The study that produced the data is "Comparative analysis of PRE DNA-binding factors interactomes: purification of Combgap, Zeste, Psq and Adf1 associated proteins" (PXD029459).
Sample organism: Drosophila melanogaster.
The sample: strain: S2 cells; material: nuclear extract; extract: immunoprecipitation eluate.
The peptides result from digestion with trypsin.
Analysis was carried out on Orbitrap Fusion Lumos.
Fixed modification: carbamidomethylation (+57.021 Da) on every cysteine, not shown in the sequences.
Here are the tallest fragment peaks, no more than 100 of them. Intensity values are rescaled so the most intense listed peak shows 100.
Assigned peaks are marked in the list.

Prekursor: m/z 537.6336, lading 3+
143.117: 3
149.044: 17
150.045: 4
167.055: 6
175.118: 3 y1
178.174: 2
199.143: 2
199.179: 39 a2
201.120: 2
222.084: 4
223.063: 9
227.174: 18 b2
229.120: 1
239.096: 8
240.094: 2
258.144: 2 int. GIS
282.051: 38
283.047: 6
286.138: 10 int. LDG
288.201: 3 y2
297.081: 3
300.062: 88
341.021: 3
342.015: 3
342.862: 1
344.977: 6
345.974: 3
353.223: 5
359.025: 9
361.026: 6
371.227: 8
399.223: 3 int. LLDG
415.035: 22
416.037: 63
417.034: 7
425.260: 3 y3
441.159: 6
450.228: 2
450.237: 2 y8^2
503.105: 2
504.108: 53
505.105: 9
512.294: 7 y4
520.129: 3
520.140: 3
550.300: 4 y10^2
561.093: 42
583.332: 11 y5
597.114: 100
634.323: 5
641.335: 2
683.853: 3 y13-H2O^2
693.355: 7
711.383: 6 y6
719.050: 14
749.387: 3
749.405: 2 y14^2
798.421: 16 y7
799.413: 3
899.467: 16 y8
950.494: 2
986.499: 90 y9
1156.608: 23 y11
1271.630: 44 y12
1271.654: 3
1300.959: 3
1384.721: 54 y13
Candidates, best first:
- LLLDGISTSQASHLR, confident, 99%
Mass error: +0.1 ppm
Bonds covered: 14 of 14
Stretches of unproven order: none